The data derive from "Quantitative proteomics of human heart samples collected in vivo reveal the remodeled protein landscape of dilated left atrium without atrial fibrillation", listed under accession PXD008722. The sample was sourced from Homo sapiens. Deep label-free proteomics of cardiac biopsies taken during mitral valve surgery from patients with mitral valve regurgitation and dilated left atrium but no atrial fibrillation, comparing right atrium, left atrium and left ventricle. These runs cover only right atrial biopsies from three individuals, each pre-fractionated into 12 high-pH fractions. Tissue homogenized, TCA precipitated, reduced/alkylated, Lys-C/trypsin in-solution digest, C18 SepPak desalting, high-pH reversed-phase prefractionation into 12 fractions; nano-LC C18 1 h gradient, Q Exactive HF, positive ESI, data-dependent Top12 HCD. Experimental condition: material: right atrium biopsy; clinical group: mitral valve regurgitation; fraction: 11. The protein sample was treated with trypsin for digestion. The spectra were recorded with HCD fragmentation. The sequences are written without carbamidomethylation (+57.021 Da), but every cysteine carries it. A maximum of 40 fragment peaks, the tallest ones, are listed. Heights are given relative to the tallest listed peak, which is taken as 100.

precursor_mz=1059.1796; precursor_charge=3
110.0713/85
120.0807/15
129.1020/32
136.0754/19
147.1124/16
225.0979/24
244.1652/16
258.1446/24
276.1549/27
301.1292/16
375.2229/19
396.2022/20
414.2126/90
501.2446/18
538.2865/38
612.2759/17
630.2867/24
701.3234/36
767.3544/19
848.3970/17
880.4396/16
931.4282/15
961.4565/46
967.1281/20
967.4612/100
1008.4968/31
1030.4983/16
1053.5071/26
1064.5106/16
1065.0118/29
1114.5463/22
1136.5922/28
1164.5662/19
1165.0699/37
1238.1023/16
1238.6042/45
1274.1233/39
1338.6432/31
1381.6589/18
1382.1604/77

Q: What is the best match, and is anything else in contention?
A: LYHSEAFTVNFGDTEEAKKQINDYVEK
Certainty: secure, 99%

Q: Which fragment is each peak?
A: 147.1124 y1, 276.1549 y2, 375.2229 y3, 538.2865 y4, 767.3544 y6, 880.4396 y7, 1008.4968 y8, 1136.5922 y9, 1064.5106 y18^2, 1164.5662 y20^2, 1238.1023 y21^2, 1381.6589 y24^2, 967.1281 y25^3, 414.2126 b3, 501.2446 b4, 630.2867 b5, 701.3234 b6, 848.3970 b7, 129.1020 y1-H2O, 258.1446 y2-H2O, 396.2022 b3-H2O, 612.2759 b5-H2O, 931.4282 b8-H2O, 1030.4983 b9-H2O, 1053.5071 parent-NH3^3, 225.0979 HS internal, 301.1292 YH internal, 110.0713 imm H, 120.0807 imm F, 136.0754 imm Y, 1065.0118 y18^2 M+1, 1165.0699 y20^2 M+1, 1238.6042 y21^2 M+1